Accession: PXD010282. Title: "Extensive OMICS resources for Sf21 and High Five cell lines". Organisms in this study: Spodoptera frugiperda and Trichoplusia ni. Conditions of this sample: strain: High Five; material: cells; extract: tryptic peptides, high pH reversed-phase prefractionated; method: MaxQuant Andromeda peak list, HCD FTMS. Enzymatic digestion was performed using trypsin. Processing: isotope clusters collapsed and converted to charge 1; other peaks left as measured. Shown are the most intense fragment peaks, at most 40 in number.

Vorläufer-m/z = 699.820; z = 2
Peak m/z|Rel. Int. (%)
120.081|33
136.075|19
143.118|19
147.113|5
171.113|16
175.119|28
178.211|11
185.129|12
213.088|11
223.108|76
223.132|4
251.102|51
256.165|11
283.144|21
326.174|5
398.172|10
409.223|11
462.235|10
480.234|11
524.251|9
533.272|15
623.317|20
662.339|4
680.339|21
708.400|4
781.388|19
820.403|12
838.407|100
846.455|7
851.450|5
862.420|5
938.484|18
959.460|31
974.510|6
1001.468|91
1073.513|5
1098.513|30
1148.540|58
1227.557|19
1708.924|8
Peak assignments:
120.081	immonium F
136.075	immonium Y
175.119	y(1)
223.108	a(2)
251.102	b(2)
398.172	b(3)
462.235	y(4)
533.272	y(5)
680.339	y(6)
781.388	y(7)
820.403	y(8)-H2O
838.407	y(8)
1001.468	y(9)
1148.540	y(10)
Best hit: SYFYGTFATADR (near certain, 99%)
Intensity explained: 64%; Backbone bonds with an ion: 8 of 11; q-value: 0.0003; Observed mass: 1397.625 Da